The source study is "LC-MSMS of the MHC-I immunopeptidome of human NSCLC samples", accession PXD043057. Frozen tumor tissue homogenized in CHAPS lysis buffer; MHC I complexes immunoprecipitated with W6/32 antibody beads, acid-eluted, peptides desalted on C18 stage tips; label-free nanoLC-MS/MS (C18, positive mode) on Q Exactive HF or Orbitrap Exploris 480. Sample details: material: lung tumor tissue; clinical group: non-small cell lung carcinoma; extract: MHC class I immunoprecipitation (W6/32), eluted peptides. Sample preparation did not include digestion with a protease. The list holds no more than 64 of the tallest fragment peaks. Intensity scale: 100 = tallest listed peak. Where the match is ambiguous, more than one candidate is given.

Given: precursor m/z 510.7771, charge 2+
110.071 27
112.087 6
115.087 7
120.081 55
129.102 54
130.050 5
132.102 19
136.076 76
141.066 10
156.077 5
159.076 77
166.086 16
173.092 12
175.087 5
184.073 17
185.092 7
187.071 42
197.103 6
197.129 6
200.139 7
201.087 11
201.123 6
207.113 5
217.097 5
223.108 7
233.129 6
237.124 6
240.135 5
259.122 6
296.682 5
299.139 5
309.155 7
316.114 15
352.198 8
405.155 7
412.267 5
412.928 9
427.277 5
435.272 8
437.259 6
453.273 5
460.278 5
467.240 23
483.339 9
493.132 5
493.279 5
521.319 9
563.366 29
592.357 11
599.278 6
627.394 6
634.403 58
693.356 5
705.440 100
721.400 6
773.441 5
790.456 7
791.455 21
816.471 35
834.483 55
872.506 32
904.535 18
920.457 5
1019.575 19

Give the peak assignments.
[(705.440, "y6"), (159.076, "a2"), (634.403, "y5"), (120.081, "imm(F)"), (834.483, "y7"), (187.071, "b2"), (816.471, "y7-H2O"), (563.366, "y4"), (132.102, "y1"), (316.114, "b3"), (173.092, "internal-AE-CO"), (201.087, "internal-AE"), (435.272, "y3"), (200.139, "internal-AK"), (112.087, "imm(R-NH3)"), (427.277, "internal-AAKR")]

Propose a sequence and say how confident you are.
DAEAAKRFI
P(correct): 0.99

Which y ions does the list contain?
y1, y3, y4, y5, y6 and y7.

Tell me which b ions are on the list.
b2 and b3.